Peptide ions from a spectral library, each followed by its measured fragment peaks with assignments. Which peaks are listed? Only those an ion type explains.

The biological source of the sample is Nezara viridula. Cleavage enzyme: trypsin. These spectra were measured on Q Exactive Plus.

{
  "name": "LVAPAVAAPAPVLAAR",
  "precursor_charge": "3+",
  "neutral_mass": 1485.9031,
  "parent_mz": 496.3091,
  "MZ": [175.119, 185.165, 213.160, 268.165, 313.702, 339.203, 410.238, 430.277, 452.287, 529.347, 551.356, 622.388, 626.398, 693.427, 697.436, 794.488],
  "i": [17, 36, 26, 23, 69, 23, 24, 39, 14, 14, 23, 16, 100, 14, 14, 82],
  "ion": ["y1", "a2", "b2", "internal VAP", "y6(2+)", "internal VAPA", "internal PAVAA", "y4", "b5", "y5", "b6", "b7", "y6", "b8", "y7", "y8"]
}
Confidence: 0.99

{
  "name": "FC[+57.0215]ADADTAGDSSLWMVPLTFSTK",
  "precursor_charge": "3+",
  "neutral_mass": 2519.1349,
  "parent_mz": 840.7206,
  "MZ": [211.144, 290.132, 308.106, 312.192, 318.127, 335.191, 345.139, 379.141, 397.225, 482.260, 494.170, 547.198, 583.309, 680.233, 696.394, 763.278, 775.443, 781.288, 793.445, 852.322, 892.514, 1023.553, 1024.370, 1180.431, 1209.635, 1293.501, 1311.525],
  "i": [2, 3, 11, 4, 10, 3, 2, 2, 10, 7, 3, 2, 15, 8, 2, 3, 3, 7, 100, 8, 37, 42, 2, 9, 28, 10, 12],
  "ion": ["internal PL", "internal WM-CO", "b2", "internal PLT", "internal WM", "y3", "internal DTAG", "b3", "y7(2+)", "y4", "b4", "b5-H2O", "y5", "b6", "y6", "b7-H2O", "y7-H2O", "b7", "y7", "b8", "y8", "y9", "b10", "b12-H2O", "y10", "b13-H2O", "b13"]
}
Confidence: 0.99

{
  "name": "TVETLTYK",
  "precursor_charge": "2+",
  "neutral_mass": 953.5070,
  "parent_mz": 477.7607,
  "MZ": [72.081, 74.061, 84.045, 84.081, 86.097, 102.055, 129.102, 130.086, 136.075, 147.113, 173.128, 201.123, 215.139, 310.175, 411.223, 524.308, 625.355, 736.384, 754.396],
  "i": [12, 10, 5, 7, 23, 4, 17, 3, 4, 9, 100, 19, 7, 9, 9, 3, 10, 8, 34],
  "ion": ["imm. V", "a1", "imm. E-H2O", "imm. K-NH3", "imm. L/I", "imm. E", "y1-H2O", "y1-NH3", "imm. Y", "y1", "a2", "b2", "internal TL", "y2", "y3", "y4", "y5", "y6-H2O", "y6"]
}
Confidence: 0.99